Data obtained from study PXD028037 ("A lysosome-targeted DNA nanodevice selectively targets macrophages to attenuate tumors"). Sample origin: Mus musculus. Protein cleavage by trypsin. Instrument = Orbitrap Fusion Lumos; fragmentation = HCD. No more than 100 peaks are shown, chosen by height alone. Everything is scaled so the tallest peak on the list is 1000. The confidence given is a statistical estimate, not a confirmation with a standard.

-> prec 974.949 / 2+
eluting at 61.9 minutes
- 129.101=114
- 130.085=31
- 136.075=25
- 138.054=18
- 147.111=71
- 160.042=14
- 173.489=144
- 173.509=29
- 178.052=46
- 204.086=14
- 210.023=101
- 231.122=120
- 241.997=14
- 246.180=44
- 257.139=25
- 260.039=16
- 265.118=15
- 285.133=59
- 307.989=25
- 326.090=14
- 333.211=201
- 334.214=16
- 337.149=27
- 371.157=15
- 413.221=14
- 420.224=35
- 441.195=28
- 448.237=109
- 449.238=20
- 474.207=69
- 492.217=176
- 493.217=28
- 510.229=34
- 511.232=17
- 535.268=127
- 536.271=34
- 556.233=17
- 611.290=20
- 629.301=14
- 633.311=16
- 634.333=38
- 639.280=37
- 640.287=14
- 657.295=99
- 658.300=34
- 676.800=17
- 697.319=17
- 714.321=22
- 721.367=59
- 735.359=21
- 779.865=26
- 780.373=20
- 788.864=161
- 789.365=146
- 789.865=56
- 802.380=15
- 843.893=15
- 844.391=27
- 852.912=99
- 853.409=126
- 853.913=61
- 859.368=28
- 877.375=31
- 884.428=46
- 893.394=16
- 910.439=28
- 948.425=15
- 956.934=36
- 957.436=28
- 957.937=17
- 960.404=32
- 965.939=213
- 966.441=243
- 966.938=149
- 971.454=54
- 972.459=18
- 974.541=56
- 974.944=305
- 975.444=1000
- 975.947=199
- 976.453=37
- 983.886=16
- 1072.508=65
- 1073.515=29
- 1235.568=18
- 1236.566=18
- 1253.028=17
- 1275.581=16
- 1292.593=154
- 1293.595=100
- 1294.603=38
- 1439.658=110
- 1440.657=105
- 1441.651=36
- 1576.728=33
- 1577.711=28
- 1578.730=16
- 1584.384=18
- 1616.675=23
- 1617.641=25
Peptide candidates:
  EDKHFGYTSYSVSN[+0.9840]SVK, firm, 99%
Elemental formula: C86H125N21O31 | Intensity explained: 62% | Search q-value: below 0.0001 | Protein's organism: Mus musculus | Stretches of unproven order: E1-D2
Assignments: 129.10 y1-H2O, 130.09 y1-NH3, 136.08 Y immonium, 147.11 y1, 246.18 y2, 257.14 HF-CO internal, 265.12 YT internal, 285.13 HF internal, 333.21 y3, 334.21 y3 13C, 448.24 y4, 449.24 y4 13C, 492.22 b4-H2O, 493.22 b4-H2O 13C, 510.23 b4, 511.23 b4 13C, 535.27 y5, 536.27 y5 13C, 629.30 a5, 634.33 y6, 639.28 b5-H2O, 640.29 b5-H2O 13C, 657.30 b5, 658.30 b5 13C, 714.32 b6, 721.37 y7, 779.87 y14-H2O 2+, 780.37 y14-H2O 2+ 13C, 788.86 y14 2+, 789.37 y14 2+ 13C, 789.87 y14 2+ 13C2, 844.39 y15-NH3 2+, 852.91 y15 2+, 853.41 y15 2+ 13C, 853.91 y15 2+ 13C2, 859.37 b7-H2O, 877.38 b7, 884.43 y8, 960.40 b8-H2O, 965.94 precursor-H2O 2+, 966.44 precursor-H2O 2+ 13C, 966.94 precursor-H2O 2+ 13C2, 971.45 y9, 972.46 y9 13C, 974.94 precursor 2+, 1072.51 y10, 1073.52 y10 13C, 1235.57 y11, 1236.57 y11 13C, 1292.59 y12, 1293.60 y12 13C, 1294.60 y12 13C2, 1439.66 y13, 1440.66 y13 13C, 1441.65 y13 13C2, 1576.73 y14, 1616.68 b14